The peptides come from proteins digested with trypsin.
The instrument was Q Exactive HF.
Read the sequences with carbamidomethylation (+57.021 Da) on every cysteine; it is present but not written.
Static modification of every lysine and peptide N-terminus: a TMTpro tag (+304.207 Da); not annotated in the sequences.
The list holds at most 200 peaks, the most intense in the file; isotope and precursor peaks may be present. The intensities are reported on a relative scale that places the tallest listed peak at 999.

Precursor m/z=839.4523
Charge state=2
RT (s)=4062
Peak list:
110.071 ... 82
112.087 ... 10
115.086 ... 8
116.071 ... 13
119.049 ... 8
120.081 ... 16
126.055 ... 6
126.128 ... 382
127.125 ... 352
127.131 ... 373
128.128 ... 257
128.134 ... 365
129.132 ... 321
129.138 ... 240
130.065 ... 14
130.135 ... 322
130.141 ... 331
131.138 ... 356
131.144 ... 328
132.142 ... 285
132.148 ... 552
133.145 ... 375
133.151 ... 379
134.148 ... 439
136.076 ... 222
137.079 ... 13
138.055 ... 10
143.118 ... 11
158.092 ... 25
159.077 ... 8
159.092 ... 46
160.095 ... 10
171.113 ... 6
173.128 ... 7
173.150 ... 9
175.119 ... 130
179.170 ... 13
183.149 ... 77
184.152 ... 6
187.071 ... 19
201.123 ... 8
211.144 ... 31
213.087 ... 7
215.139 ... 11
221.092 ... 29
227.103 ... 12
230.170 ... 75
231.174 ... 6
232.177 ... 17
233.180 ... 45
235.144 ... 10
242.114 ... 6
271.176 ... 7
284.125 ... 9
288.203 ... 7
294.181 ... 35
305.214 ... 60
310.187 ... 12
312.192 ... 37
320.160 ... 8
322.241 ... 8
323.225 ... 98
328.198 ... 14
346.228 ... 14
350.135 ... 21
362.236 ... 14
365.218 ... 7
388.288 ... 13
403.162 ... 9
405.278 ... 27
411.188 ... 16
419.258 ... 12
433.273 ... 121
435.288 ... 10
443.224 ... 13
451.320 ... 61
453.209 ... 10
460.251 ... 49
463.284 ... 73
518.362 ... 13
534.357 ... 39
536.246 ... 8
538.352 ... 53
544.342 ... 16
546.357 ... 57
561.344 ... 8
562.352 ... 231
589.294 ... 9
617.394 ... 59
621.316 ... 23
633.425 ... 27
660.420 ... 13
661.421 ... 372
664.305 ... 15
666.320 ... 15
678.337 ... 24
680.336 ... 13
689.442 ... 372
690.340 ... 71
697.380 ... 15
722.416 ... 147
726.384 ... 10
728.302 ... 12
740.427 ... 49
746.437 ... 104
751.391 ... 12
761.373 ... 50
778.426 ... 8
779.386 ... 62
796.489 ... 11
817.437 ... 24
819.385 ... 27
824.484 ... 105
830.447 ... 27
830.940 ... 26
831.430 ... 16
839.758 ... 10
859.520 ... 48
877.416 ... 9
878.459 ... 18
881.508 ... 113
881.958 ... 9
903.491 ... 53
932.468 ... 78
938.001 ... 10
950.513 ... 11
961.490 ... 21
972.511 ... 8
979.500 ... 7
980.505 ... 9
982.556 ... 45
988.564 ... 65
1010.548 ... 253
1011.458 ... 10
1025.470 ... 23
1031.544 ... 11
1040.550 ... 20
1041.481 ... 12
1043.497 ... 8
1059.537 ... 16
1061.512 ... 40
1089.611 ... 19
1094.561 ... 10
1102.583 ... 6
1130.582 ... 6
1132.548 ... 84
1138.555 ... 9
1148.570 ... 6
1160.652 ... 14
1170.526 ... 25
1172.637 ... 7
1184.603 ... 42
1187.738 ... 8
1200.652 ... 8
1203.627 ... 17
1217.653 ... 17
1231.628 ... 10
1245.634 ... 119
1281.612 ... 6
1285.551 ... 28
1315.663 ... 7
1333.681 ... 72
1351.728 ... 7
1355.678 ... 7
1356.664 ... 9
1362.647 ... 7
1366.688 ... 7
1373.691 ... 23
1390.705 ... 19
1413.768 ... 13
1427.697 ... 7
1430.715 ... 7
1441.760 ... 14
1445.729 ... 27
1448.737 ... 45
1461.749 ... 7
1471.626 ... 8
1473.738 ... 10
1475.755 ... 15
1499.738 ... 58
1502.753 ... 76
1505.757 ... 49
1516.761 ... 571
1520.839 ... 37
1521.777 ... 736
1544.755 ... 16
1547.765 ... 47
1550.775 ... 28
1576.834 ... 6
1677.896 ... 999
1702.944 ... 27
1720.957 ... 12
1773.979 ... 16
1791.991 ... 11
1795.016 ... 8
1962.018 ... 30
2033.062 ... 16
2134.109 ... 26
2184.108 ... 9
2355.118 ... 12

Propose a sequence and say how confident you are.
QLAELETEDGLR
Reliability: confident
Other candidates: nothing close

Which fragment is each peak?
y1 (175.119) | y2 (288.203) | y4 (460.251) | y5 (589.294) | y6 (690.340) | y7 (819.385) | y8 (932.468) | y9 (1061.512) | y10 (1132.548) | y11 (1245.634) | b1 (433.273) | b2 (546.357) | b3 (617.394) | b4 (746.437) | b5 (859.520) | b6 (988.564) | b7 (1089.611) | b9 (1333.681) | b10 (1390.705) | y1-NH3 (158.092) | y2-NH3 (271.176) | y3-NH3 (328.198) | y4-NH3 (443.224) | y9-H2O (1043.497) | b8-H2O (1200.652) | b9-H2O (1315.663) | a1 (405.278) | a2 (518.362) | precursor-H2O++ (830.447) | precursor (1677.896) | immonium R-NH3 (112.087) | whole tag (305.214) | reporter ion (126.128) | reporter ion (127.125) | reporter ion (127.131) | reporter ion (128.128) | reporter ion (128.134) | reporter ion (129.132) | reporter ion (129.138) | reporter ion (130.135) | reporter ion (130.141) | reporter ion (131.138) | reporter ion (131.144) | reporter ion (132.142) | reporter ion (132.148) | reporter ion (133.145) | reporter ion (133.151) | reporter ion (134.148)